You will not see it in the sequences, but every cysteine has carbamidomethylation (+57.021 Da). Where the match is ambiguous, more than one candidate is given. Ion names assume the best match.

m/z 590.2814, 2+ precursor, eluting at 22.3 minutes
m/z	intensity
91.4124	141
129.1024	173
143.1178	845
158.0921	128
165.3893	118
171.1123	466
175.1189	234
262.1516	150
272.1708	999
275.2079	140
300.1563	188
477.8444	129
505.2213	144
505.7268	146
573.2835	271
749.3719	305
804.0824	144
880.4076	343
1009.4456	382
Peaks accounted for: 143.1178: a2, 171.1123: b2, 1009.4456: y8, 880.4076: y7, 749.3719: y6, 300.1563: b3, 129.1024: y1-18, 505.7268: y8^2 13C, 505.2213: y8^2, 275.2079: y2
Top candidate: GIEMSEEEKK
Reliability: 90%
Chemical formula: C48H82N12O20S | Monoisotopic mass: 1178.5489 Da | Error: -0.6 ppm | Share of listed intensity explained: 58% | Bonds covered: 4 of 9 | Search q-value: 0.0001 | Protein: FMN dependent NADH:quinone oxidoreductase (azoR, A0ABM5LY00) | Position in protein: 66-75 | Neutral mass: 1178.548 Da

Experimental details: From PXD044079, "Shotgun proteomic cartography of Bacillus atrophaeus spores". Sample species: Bacillus atrophaeus ATCC 9372. The proteins were cleaved with trypsin. Acquisition was done on Q Exactive HF.